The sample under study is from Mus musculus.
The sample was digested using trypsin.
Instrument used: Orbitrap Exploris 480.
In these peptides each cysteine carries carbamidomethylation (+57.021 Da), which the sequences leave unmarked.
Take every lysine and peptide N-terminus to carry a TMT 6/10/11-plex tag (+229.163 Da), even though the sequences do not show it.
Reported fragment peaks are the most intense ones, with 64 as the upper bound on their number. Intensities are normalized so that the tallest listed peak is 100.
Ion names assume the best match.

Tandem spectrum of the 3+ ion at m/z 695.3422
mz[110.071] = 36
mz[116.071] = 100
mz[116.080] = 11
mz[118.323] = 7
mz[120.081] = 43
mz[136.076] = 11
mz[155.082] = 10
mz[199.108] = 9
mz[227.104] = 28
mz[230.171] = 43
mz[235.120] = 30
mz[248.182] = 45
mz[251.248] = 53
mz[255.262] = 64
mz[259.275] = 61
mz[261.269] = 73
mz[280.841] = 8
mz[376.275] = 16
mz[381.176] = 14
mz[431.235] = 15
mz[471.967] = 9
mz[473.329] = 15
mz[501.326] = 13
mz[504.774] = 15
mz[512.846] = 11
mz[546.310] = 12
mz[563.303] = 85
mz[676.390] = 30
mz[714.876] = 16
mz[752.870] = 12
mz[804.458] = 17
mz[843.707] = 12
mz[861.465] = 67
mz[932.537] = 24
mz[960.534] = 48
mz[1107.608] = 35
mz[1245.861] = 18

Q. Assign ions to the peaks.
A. [(116.07, "y1"), (563.30, "b3"), (861.47, "b6"), (960.53, "b7"), (230.17, "cleaved tag"), (120.08, "Imm-F"), (110.07, "Imm-H"), (1107.61, "b8"), (235.12, "PH internal"), (676.39, "b4"), (227.10, "y2-H2O"), (932.54, "a7"), (804.46, "b5"), (714.88, "b11^2"), (381.18, "y4-H2O"), (155.08, "PG internal")]

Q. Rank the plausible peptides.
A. AFDLQGVFPHSCPGPEP
Confidence: almost certain

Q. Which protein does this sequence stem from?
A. Laminin subunit alpha-1 (Lama1, P19137), residues 3067 to 3083.